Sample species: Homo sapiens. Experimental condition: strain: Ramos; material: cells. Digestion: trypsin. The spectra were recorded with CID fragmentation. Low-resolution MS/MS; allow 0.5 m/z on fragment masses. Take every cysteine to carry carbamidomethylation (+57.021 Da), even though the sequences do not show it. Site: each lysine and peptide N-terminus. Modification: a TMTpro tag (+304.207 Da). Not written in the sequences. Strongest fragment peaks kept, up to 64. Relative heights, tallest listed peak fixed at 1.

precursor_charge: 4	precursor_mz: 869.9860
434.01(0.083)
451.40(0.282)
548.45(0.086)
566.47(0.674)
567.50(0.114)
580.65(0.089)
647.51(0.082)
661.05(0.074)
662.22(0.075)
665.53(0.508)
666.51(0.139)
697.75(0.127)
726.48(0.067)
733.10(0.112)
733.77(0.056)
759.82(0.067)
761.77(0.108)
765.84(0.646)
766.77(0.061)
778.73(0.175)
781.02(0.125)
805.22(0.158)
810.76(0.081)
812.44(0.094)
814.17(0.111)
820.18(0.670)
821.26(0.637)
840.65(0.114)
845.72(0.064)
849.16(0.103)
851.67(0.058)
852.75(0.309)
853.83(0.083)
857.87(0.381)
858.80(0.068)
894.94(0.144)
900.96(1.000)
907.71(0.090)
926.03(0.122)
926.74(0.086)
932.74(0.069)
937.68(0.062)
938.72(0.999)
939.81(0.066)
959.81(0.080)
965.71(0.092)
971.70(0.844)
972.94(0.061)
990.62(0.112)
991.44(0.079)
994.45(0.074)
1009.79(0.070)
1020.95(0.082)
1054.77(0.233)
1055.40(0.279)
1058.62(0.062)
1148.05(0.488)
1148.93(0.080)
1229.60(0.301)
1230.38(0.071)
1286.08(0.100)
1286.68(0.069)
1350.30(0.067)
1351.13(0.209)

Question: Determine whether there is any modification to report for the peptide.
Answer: No modification to report.

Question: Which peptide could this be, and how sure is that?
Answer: KEPPVYAAGSLEEQWYLEIVDK 0.99

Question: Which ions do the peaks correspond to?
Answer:
434.01,b2++
451.40,y1
548.45,y2-H2O
566.47,y2
567.50,y2 isotope
580.65,b5++
647.51,y3-H2O
662.22,b6++
665.53,y3
666.51,y3 isotope
697.75,b7++
733.10,b8++
761.77,b9++
778.73,y4
805.22,b10++
814.17,y10++
852.75,b11-H2O++
907.71,y5
926.03,b12++ or y12-H2O++
990.62,b13++
1020.95,y6
1054.77,b14++
1148.05,b15++
1229.60,b16++
1286.08,b17++
1350.30,b18++

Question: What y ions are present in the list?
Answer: y1, y2, y3, y4, y5, y6 and y10.

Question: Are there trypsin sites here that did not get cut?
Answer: missed=1; after K1.